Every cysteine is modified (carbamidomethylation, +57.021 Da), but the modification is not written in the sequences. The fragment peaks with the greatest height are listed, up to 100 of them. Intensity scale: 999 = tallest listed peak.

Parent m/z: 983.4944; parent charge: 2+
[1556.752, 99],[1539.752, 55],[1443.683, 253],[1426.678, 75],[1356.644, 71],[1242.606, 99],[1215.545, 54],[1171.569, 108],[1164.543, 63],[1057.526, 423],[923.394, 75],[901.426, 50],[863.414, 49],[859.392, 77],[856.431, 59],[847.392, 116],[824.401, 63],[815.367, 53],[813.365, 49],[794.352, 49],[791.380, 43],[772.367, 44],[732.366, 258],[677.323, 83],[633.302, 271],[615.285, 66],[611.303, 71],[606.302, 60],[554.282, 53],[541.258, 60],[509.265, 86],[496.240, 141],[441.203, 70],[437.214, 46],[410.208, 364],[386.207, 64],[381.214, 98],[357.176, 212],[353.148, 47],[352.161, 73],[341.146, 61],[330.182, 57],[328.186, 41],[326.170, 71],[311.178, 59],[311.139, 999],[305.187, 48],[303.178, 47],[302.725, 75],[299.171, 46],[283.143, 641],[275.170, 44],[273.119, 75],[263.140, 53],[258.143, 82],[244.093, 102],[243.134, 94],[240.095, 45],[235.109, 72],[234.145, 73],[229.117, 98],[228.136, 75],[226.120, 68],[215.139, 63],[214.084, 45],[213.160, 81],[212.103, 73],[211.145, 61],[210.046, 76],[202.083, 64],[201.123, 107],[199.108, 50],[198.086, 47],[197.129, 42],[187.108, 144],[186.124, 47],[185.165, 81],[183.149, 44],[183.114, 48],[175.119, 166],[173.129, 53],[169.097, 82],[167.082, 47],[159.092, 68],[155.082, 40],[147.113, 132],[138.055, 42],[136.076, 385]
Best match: FYVLSNANPLDVHDFSK
How sure: near certain, 99%
Chemical formula: C91H132N22O27
Source protein: Peptide transporter family 2 (pept-2, Q17758)
Taxon: Caenorhabditis elegans
Measured neutral mass: 1964.974 Da
Residues the ladder does not order: F1-Y2, P9-L10
Identified fragments: 147.113 [y1], 234.145 [y2], 381.214 [y3], 496.240 [y4], 633.302 [y5], 732.366 [y6], 847.392 [y7], 1057.526 [y9], 1171.569 [y10], 1242.606 [y11], 1356.644 [y12], 1443.683 [y13], 1556.752 [y14], 311.139 [b2], 410.208 [b3], 615.285 [y5-H2O], 1426.678 [y13-NH3], 1539.752 [y14-NH3], 901.426 [b16-H2O^2], 283.143 [a2], 173.129 [int. LS-CO], 183.114 [int. LS-H2O], 183.149 [int. PL-CO], 185.165 [int. VL-CO], 201.123 [int. LS], 202.083 [int. SN], 211.145 [int. PL], 212.103 [int. NP], 213.160 [int. VL], 229.117 [int. LD], 235.109 [int. FS], 263.140 [int. YV], 273.119 [int. SNA], 326.170 [int. PLD], 328.186 [int. LDV], 352.161 [int. DVH], 677.323 [int. PLDVHD], 136.076 [imm. Y]

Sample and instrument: The study covers Caenorhabditis elegans and Homo sapiens. The protein sample was treated with trypsin for digestion. The peptide ions were fragmented by HCD; the mass spectrometer was Q Exactive HF.